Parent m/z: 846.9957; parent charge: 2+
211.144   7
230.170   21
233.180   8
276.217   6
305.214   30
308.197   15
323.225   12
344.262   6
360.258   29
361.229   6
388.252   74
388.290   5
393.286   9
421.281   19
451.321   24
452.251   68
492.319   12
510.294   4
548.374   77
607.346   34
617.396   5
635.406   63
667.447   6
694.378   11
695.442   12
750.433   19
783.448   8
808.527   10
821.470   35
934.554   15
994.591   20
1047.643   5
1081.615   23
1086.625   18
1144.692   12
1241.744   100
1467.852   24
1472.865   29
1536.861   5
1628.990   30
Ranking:
1. (+304.21)-M(+15.99)PPLIADSPK(+304.21)	0.99
Mods: a TMTpro tag on the N-terminus, oxidation on M1 and a TMTpro tag on K10 | Formula: C64[13C]14H131N13[15N]4O21S | Precursor error: -0.5 ppm | Matched intensity: 64% | Bonds covered: 9 of 9 | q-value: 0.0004 | Taxon: Homo sapiens | Measured neutral mass: 1691.977 Da | Order taken from the database: none
Marked peaks: 211.144 [internal PL] | 305.214 [intact tag] | 308.197 [internal PPL] | 421.281 [internal PPLI] | 451.321 [y1] | 452.251 [b1] | 492.319 [internal PPLIA] | 510.294 [internal PLIAD] | 548.374 [y2] | 607.346 [internal PPLIAD] | 617.396 [y3-H2O] | 635.406 [y3] | 695.442 [b4-CH4SO] | 750.433 [y4] | 808.527 [b5-CH4SO] | 821.470 [y5] | 934.554 [y6] | 994.591 [b7-CH4SO] | 1047.643 [y7] | 1144.692 [y8] | 1241.744 [y9]

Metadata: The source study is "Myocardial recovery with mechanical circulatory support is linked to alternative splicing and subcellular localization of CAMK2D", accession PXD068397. Origin (species): Homo sapiens. For digestion, trypsin was used. Measurements were performed with Q Exactive HF-X as the instrument. Note that fragments of known charge are reported as if singly charged.